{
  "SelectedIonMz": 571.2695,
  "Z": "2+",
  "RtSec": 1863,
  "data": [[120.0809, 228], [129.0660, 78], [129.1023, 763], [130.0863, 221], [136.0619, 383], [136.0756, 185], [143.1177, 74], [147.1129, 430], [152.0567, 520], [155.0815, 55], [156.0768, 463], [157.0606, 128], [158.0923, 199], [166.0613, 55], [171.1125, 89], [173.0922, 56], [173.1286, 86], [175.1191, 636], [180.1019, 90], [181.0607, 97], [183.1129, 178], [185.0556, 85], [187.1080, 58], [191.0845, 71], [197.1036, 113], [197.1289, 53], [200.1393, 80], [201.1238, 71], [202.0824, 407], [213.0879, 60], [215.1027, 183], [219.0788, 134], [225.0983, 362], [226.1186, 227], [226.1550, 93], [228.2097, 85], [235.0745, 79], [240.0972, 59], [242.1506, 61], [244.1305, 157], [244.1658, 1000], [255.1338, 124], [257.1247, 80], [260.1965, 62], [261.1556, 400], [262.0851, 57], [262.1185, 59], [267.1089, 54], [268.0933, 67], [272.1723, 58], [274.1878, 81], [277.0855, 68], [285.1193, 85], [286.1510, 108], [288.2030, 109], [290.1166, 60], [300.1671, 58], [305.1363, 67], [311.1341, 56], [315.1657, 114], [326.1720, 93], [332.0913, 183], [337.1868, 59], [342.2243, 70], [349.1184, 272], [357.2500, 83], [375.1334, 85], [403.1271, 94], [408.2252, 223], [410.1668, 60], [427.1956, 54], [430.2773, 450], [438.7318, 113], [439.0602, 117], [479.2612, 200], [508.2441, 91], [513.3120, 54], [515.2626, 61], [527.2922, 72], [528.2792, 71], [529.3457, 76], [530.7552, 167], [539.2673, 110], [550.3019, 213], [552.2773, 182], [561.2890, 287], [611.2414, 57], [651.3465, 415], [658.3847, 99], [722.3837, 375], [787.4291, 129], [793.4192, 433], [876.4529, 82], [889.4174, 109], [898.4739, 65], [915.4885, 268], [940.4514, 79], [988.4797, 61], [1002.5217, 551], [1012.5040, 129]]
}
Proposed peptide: SNM(+15.99)AATAAFNK
ID confidence: 0.99
Calculated monoisotopic mass: 1140.5234 Da | Mass error: +1.0 ppm | Protein match: Phosphatidylinositol 4,5-bisphosphate 3-kinase catalytic subunit delta isoform (PIK3CD, O00329) | Position in protein: 842-852 | Organism: Homo sapiens
Interpreted peaks: 129.10 = y1-H2O, 793.42 = y8, 147.11 = y1, 651.35 = y6, 202.08 = b2, 261.16 = y2, 722.38 = y7, 349.12 = b3, 120.08 = imm F, 408.23 = y3, 130.09 = y1-NH3, 550.30 = y5, 479.26 = y4, 332.09 = b3-NH3, 244.13 = y2-NH3, 315.17 = int. AATA, 539.27 = parent-CH4SO^2, 403.13 = b4-NH3, 285.12 = b3-CH4SO, 185.06 = b2-NH3, 876.45 = y9-CH4SO, 940.45 = y9, 290.12 = int. M(+15.99)AA, 427.20 = b5-CH4SO
Apparently also in the isolation window: HSQEELLQR (2+, m/z 570.29): 175.12 = y1, 225.10 = b2, 529.35 = y4, 611.24 = b5, 658.38 = y5, 787.43 = y6, 915.49 = y7, 1002.52 = y8

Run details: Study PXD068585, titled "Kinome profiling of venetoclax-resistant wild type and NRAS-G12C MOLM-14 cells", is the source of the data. The sample analysed here came from Homo sapiens. Conditions of this sample: strain: MOLM-14; material: cells; genotype: NRAS G12C; extract: multiplexed kinase inhibitor bead enrichment. The proteins had been digested by trypsin. Instrument: Q Exactive HF; fragmentation: HCD.